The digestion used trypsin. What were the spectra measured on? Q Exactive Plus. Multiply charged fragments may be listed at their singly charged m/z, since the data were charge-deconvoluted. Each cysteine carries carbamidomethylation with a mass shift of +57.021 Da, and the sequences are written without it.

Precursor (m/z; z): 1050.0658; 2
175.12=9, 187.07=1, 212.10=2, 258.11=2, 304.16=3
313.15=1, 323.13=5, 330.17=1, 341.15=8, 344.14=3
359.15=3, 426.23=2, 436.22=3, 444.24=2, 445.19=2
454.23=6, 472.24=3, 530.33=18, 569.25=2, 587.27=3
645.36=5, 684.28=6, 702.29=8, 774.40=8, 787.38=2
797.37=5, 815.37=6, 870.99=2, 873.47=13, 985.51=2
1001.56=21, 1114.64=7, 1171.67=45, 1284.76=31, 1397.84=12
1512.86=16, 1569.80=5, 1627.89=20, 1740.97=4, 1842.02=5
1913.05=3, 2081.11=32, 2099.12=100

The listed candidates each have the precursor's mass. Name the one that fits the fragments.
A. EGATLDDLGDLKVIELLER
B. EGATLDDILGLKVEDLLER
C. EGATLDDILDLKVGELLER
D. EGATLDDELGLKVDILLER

The answer is B. b and y ion matches: 19 for A, 25 for B, 20 for C and 17 for D.

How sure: confident, 99%
Assigned peaks:
y1	175.12
y2	304.16
y4	530.33
y5	645.36
y6	774.40
y7	873.47
y8	1001.56
y9	1114.64
y10	1171.67
y11	1284.76
y12	1397.84
y13	1512.86
y14	1627.89
y15	1740.97
y15++	870.99
y16	1842.02
y17	1913.05
b2	187.07
b3	258.11
b4	359.15
b5	472.24
b6	587.27
b7	702.29
b8	815.37
b15	1569.80
b4-H2O	341.15
b5-H2O	454.23
b6-H2O	569.25
b7-H2O	684.28
b8-H2O	797.37
a5	444.24
a8	787.38
precursor	2099.12
internal-TLD	330.17
internal-LDD	344.14
internal-TLDD	445.19